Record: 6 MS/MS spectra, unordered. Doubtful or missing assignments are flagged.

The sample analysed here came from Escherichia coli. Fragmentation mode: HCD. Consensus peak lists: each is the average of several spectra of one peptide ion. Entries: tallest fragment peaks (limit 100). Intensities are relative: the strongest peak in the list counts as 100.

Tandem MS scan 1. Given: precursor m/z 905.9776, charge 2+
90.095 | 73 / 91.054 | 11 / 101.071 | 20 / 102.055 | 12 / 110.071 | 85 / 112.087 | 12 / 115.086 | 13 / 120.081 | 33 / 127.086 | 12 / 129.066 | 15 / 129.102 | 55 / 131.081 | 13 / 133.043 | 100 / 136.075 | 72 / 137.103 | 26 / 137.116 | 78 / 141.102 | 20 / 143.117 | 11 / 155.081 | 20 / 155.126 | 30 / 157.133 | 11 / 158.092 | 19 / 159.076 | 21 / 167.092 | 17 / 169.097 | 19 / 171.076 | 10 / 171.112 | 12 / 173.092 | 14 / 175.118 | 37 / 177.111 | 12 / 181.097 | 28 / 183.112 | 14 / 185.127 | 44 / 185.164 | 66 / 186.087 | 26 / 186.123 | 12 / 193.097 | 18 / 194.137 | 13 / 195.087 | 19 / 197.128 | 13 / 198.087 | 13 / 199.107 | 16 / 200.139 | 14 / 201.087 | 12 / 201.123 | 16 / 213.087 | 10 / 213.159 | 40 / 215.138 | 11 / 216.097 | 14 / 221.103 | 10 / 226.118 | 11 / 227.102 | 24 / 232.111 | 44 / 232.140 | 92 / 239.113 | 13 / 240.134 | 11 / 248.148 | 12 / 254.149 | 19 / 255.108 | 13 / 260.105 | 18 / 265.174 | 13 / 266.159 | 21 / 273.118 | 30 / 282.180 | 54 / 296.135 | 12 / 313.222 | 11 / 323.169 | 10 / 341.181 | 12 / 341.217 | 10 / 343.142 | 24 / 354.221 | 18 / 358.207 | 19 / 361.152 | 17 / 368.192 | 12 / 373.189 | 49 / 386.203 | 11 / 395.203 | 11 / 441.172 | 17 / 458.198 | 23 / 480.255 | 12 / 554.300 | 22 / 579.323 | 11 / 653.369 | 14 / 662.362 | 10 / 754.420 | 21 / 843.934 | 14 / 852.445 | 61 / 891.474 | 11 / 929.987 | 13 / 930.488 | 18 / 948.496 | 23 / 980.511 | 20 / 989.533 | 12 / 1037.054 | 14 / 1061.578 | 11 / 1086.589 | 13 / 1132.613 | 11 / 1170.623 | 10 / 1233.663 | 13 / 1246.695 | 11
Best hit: IAIGHGQM[Oxidation]RERELER (prob. 65%)
Ions assigned:
- imm(Q), 101.071
- imm(E), 102.055
- imm(H), 110.071
- imm(R-17), 112.087
- a2, 157.133
- y1-17, 158.092
- y1, 175.118
- b2, 185.127
- b13^2+, 754.420
- b9, 980.511

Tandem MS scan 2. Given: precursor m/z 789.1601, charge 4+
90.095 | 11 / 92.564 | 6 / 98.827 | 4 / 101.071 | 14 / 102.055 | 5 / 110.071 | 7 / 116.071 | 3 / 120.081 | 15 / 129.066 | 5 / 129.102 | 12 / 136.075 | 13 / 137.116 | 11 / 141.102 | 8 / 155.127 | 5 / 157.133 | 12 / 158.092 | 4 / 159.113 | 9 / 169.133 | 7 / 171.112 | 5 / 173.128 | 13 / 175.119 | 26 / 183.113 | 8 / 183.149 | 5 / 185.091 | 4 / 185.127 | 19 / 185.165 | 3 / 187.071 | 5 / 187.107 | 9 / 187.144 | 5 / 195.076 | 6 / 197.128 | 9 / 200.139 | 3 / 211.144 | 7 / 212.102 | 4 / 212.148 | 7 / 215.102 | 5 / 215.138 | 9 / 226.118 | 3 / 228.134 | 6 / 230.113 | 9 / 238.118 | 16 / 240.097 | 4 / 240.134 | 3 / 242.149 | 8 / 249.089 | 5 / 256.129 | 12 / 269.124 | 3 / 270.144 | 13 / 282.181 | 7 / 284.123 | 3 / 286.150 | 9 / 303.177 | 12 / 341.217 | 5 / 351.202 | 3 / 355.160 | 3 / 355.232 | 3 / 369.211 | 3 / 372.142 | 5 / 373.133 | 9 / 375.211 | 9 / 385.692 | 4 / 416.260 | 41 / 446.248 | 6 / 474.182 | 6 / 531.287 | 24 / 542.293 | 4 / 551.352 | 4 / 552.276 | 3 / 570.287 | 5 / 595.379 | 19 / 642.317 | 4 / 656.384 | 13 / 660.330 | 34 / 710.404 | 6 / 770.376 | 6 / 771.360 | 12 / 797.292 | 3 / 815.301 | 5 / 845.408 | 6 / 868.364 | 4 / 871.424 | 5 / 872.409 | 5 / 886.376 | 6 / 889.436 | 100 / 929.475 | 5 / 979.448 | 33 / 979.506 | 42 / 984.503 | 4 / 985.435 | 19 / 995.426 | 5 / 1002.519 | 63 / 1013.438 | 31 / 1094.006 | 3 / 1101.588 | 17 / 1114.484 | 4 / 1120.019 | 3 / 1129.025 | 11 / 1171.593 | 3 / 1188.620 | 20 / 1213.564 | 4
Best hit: M[Oxidation]VVTASSVEQNLK[Label:13C(6)15N(2)]DAPASISVITQEDLQR (prob. 90%)
Modified residues: oxidation on M1 and a heavy SILAC label on K13
Theoretical neutral mass: 3152.6115 Da
Ions assigned:
- imm(Q), 101.071
- imm(E), 102.055
- y1-17, 158.092
- y1, 175.119
- b2-64, 183.113
- internal PAS-18, 238.118
- internal APA, 240.134
- internal PAS, 256.129
- b3-64, 282.181
- internal DAP, 284.123
- y2-17, 286.150
- y2, 303.177
- internal DAPA, 355.160
- internal PASI, 369.211
- internal QED, 373.133
- y6-18^2+, 385.692
- y3, 416.260
- internal TQED, 474.182
- y4, 531.287
- y9-18^2+, 542.293
- y5-18, 642.317
- y5, 660.330
- y6-18, 770.376
- y6-17, 771.360
- y7-18, 871.424
- y7-17, 872.409
- y7, 889.436
- y8-18, 984.503
- y8, 1002.519
- y9, 1101.588
- y10-17, 1171.593
- y10, 1188.620

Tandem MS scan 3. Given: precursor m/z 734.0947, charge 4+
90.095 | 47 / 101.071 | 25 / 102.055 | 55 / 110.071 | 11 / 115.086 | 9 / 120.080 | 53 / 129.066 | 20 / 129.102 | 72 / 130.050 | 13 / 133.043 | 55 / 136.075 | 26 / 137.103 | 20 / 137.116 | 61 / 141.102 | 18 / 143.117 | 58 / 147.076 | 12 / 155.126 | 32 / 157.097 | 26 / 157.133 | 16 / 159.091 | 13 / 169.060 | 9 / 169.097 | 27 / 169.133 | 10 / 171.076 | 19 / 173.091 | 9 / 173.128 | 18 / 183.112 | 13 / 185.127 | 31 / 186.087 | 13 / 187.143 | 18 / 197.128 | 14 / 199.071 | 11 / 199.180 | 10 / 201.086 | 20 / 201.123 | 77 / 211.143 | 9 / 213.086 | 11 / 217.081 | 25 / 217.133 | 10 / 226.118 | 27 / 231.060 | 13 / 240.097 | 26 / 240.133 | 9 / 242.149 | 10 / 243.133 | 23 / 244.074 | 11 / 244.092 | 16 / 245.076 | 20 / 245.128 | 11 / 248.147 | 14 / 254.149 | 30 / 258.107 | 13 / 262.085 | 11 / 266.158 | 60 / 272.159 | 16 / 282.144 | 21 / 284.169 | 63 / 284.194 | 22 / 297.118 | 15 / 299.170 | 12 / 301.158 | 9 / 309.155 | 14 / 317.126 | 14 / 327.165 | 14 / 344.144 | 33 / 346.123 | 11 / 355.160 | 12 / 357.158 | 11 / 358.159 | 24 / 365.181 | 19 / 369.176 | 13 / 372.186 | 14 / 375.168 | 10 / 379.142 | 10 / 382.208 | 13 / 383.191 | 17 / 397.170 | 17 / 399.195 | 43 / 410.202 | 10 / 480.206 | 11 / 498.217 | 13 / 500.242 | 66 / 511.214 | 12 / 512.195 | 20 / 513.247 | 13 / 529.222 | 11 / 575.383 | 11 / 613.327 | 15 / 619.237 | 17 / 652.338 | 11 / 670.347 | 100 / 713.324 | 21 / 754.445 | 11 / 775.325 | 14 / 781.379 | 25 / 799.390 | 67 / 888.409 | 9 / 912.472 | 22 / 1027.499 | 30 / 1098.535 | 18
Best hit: GVCTLE[Carbamidomethyl]DLAEQGIDDLADIEGLTDE[Carbamidomethyl]K[Carbamidomethyl] (prob. 10%) / GVCTLE[Carbamidomethyl]DLAEQGIDD[Carbamidomethyl]LADIEGLTDE[Carbamidomethyl]K (prob. 5%) / [Carbamidomethyl]-GVCTLEDLAEQGIDD[Carbamidomethyl]LADIEGLTDEK[Carbamidomethyl] (prob. 5%) / GVCTLE[Carbamidomethyl]DLAEQGIDD[Carbamidomethyl]LADIEGLTD[Carbamidomethyl]EK (prob. 5%)
Ions assigned for the first candidate:
- imm(Q), 101.071
- imm(E), 102.055
- a2, 129.102
- b2, 157.097
- y2-18, 372.186
- b7, 775.325
- b8, 888.409

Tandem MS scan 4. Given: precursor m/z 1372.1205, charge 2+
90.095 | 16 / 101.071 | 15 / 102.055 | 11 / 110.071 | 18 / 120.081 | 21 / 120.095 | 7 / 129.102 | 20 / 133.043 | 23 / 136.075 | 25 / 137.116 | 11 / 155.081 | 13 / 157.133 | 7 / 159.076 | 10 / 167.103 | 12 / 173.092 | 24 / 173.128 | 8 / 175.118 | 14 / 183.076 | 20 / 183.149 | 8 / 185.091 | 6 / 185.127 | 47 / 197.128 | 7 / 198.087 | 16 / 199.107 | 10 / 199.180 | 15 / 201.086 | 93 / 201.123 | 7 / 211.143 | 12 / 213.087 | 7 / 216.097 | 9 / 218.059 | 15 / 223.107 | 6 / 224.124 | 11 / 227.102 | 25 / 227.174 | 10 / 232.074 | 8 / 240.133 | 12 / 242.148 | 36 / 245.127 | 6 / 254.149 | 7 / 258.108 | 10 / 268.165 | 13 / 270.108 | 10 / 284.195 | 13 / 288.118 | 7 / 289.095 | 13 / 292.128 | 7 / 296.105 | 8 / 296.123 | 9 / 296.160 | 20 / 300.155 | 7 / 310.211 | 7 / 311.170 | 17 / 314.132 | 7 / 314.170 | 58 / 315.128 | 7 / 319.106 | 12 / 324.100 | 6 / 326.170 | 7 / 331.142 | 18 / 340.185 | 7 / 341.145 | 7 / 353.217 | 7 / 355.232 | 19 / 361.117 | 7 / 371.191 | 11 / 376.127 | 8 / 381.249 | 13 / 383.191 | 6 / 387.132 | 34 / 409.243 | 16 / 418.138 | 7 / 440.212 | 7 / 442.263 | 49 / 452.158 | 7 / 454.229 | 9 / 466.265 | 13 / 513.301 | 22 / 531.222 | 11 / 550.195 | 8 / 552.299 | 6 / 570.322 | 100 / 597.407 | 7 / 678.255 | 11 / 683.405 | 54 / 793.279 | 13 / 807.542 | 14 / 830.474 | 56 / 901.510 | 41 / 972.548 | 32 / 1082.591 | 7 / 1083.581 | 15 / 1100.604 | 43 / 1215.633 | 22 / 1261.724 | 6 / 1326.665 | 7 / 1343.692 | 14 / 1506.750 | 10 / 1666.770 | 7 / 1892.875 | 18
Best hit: EALLGC[Carbamidomethyl]ASPEC[Carboxymethyl]YQDQAAFLGASIGR[Carboxymethyl] (prob. 60%)
Ions assigned:
- imm(Q), 101.071
- a1, 102.055
- imm(F), 120.081
- imm(C(cam)), 133.043
- imm(Y), 136.075
- a2, 173.092
- b2-18, 183.076
- b2, 201.086
- y1-17, 216.097
- b3-18, 296.160
- b3, 314.170
- b4-18, 409.243
- b5-18, 466.265

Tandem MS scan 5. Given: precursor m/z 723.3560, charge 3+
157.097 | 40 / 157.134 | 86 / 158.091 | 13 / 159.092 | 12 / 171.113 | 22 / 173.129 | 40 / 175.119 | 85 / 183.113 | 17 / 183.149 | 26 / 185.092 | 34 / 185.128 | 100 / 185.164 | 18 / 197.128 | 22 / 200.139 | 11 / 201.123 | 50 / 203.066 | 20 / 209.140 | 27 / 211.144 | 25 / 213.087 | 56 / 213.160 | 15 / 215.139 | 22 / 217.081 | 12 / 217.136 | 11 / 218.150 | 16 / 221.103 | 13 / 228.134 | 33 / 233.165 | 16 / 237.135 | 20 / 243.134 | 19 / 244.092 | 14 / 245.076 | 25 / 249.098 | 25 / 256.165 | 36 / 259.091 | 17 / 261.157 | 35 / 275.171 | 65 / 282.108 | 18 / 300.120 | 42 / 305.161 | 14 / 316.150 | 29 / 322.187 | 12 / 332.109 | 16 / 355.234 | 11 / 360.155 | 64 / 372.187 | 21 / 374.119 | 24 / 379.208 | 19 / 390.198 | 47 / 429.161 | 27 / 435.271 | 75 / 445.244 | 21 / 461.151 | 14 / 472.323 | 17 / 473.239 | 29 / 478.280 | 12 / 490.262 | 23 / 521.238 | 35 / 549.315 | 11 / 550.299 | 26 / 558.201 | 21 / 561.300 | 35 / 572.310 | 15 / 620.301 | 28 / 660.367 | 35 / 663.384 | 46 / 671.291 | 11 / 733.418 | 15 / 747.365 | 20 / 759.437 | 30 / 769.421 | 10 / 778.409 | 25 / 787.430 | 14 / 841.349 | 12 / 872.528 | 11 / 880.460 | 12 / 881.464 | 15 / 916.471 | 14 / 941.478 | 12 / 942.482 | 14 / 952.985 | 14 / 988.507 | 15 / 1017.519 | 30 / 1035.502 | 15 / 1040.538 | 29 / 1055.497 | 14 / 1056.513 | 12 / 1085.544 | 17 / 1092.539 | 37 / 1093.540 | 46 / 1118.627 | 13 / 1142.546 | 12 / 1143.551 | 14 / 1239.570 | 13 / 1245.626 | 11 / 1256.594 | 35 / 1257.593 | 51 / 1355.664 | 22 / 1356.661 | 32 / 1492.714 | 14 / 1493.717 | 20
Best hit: IAAVLQH[Phospho]VNSNYDIDLFR (prob. 99%)
Modified residues: phosphorylation on H7
Theoretical neutral mass: 2167.0463 Da
Ions assigned:
- a2, 157.134
- y1-17, 158.091
- y1, 175.119
- b2, 185.128
- b3, 256.165
- y2-17, 305.161
- y2, 322.187
- b4, 355.234
- y3, 435.271
- y4, 550.299
- y5, 663.384
- y6, 778.409
- y7, 941.478
- y9, 1142.546
- y9 isotope, 1143.551
- y10-17, 1239.570
- y10, 1256.594
- y10 isotope, 1257.593
- y11, 1355.664
- y11 isotope, 1356.661

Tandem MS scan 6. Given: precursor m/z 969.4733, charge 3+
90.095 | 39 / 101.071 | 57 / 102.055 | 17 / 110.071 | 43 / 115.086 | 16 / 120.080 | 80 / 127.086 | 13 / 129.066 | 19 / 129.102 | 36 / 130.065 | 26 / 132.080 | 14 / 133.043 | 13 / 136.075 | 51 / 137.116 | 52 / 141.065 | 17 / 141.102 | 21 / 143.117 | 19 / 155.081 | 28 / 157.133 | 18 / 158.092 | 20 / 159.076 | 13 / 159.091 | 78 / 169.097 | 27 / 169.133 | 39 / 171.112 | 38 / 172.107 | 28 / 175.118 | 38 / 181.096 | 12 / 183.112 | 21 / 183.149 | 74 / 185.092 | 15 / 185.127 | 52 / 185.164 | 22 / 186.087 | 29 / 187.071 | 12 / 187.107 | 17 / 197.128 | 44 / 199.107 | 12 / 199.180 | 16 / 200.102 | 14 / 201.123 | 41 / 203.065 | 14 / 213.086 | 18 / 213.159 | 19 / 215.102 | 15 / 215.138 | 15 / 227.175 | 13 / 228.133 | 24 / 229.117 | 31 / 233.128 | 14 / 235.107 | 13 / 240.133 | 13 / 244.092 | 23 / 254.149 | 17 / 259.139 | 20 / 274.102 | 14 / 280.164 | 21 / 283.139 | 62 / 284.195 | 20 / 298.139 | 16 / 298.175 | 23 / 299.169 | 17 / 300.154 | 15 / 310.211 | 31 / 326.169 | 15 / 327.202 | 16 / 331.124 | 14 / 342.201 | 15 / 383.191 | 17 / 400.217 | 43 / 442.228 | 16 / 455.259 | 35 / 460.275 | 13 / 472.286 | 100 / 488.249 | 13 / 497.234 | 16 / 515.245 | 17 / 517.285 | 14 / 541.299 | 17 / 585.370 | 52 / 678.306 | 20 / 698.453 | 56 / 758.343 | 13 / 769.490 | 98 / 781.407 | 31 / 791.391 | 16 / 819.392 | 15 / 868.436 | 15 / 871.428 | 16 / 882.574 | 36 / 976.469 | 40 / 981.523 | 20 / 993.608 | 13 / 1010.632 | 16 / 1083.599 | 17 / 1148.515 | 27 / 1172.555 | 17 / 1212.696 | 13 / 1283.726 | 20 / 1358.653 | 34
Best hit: VALFSTGDELQLPGQPLGDGQIYDTN[Deamidated]R[Deamidated] (prob. 40%) / VALFSTGDELQLPGQPLGDGQ[Deamidated]IYDTNR[Deamidated] (prob. 5%) / VALFSTGDELQLPGQ[Deamidated]PLGDGQIYDTNR[Deamidated] (prob. 5%)
Ions assigned for the first candidate:
- imm(Q), 101.071
- imm(E), 102.055
- imm(F), 120.080
- imm(Y), 136.075
- a2, 143.117
- y1-18, 158.092
- y1-17, 159.076
- b2, 171.112
- y2-17, 274.102
- b3, 284.195
- b8, 791.391